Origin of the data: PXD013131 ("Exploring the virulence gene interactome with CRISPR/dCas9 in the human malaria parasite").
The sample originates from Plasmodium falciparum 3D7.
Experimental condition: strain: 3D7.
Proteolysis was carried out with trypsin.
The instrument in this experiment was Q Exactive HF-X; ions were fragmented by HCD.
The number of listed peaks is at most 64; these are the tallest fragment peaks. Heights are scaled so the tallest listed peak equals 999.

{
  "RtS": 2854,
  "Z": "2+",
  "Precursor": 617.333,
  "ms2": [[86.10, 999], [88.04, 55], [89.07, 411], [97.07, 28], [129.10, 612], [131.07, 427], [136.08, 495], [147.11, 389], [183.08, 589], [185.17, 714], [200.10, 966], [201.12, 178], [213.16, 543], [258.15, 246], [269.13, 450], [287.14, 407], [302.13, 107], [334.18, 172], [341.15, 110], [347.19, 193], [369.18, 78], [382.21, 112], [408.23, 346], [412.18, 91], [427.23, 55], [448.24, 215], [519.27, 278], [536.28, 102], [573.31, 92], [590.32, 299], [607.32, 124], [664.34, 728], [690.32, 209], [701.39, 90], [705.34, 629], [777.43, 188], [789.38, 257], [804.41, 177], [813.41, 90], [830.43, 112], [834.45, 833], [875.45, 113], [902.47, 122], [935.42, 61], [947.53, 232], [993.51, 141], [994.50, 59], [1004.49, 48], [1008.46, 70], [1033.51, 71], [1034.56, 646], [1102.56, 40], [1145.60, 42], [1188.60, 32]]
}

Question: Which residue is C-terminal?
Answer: K = lysine.

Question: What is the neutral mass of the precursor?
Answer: 1232.651 Da, obtained as 2 × (m/z − 1.00728).

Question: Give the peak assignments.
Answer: 147.11 is y1 | 408.23 is y4 | 536.28 is y5 | 607.32 is y6 | 664.34 is y7 | 777.43 is y8 | 834.45 is y9 | 947.53 is y10 | 1034.56 is y11 | 200.10 is b2 | 287.14 is b3 | 129.10 is y1-H2O | 1145.60 is y12-NH3 | 183.08 is b2-NH3 | 269.13 is b3-H2O | 382.21 is b4-H2O | 201.12 is int SL | 258.15 is int SLG | 86.10 is L/I immonium

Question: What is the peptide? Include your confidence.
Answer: AQSLGIGAQFGGK, probability 99%

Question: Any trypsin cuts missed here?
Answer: No missed sites.